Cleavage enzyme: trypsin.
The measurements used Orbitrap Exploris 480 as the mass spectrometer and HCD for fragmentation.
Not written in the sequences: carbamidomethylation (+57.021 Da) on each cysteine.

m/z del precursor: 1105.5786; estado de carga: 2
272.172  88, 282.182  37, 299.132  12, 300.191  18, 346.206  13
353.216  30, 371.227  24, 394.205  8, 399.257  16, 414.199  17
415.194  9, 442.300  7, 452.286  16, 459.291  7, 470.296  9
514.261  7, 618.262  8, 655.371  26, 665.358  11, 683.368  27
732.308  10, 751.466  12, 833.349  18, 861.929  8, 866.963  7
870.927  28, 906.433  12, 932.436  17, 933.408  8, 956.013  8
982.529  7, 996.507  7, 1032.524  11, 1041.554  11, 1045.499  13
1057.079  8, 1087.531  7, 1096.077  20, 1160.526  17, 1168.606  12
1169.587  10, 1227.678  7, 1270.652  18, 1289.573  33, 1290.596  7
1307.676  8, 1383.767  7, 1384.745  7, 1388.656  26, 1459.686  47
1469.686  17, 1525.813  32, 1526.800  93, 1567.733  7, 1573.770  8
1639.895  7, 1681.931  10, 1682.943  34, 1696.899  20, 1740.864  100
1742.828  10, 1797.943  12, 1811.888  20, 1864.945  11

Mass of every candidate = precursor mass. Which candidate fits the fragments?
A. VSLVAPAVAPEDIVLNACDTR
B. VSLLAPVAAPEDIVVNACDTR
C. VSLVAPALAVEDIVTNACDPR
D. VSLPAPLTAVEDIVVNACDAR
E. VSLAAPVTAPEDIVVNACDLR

Choice C (VSLVAPALAVEDIVTNACDPR). Matched b and y ions stand at 7 for A, 4 for B, 18 for C, 1 for D and 2 for E.

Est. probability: 99%
Ion assignments:
272.172,y2 +PR
618.262,y5 +ACD
732.308,y6 +N
833.349,y7 +T
932.436,y8 +V
1045.499,y9 +I
1160.526,y10 +D
1289.573,y11 +E
1388.656,y12 +V
1459.686,y13 +A
1740.864,y16 +PAL
870.927,y16++
1811.888,y17 +A
906.433,y17++
300.191,b3 +VSL
399.257,b4 +V
470.296,b5 +A
751.466,b8 +PAL
861.929,y16-H2O++
282.182,b3-H2O
452.286,b5-H2O
442.300,a5
353.216,APAL internal
371.227,SLVA internal